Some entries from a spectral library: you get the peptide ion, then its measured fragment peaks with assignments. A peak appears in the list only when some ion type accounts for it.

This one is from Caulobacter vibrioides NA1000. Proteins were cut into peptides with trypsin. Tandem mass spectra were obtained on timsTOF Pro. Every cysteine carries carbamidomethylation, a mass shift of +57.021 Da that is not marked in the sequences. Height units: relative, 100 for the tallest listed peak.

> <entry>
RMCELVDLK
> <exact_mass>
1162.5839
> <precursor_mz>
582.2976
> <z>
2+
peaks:
1) 260.194:2.8 = y2
2) 375.224:3.7 = y3
3) 420.191:1.3 = a3
4) 448.187:1.4 = b3
5) 456.279:1.0 = y4-H2O
6) 573.787:2.9 = prec-NH3 2+
7) 577.223:1.3 = b4
8) 690.306:5.0 = b5
9) 761.376:1.7 = a6
10) 789.371:2.4 = b6
11) 904.397:19.9 = b7
12) 1017.486:2.8 = b8
13) 1163.590:100.0 = prec
How sure: very high, 99%

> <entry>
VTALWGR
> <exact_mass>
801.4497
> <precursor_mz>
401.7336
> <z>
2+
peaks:
1) 393.217:6.7 = prec-NH3 2+
2) 418.224:19.2 = y3
3) 531.307:35.3 = y4
4) 602.343:100.0 = y5
5) 685.370:4.6 = y6-H2O
6) 703.387:58.8 = y6
How sure: high, 95%

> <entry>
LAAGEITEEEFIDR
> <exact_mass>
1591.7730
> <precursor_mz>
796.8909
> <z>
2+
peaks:
1) 256.170:4.4 = b3
2) 258.110:3.8 = AGE internal
3) 290.145:6.7 = y2
4) 414.233:12.1 = a5
5) 442.228:28.9 = b5
6) 527.320:16.3 = a6
7) 550.300:5.4 = y4
8) 555.316:25.7 = b6
9) 638.356:8.7 = b7-H2O
10) 656.355:4.1 = b7
11) 660.793:3.8 = y11-NH3 2+
12) 679.349:12.7 = y5
13) 695.831:4.0 = y12-H2O 2+
14) 704.843:8.1 = y12 2+
15) 767.392:5.9 = b8-H2O
16) 785.402:4.5 = b8
17) 808.379:22.7 = y6
18) 937.421:26.2 = y7
19) 1038.478:54.4 = y8
20) 1151.553:17.0 = y9
21) 1190.548:5.6 = b11
22) 1408.660:5.5 = y12
23) 1479.709:14.9 = y13
24) 1592.780:100.0 = prec
How sure: very high, 99%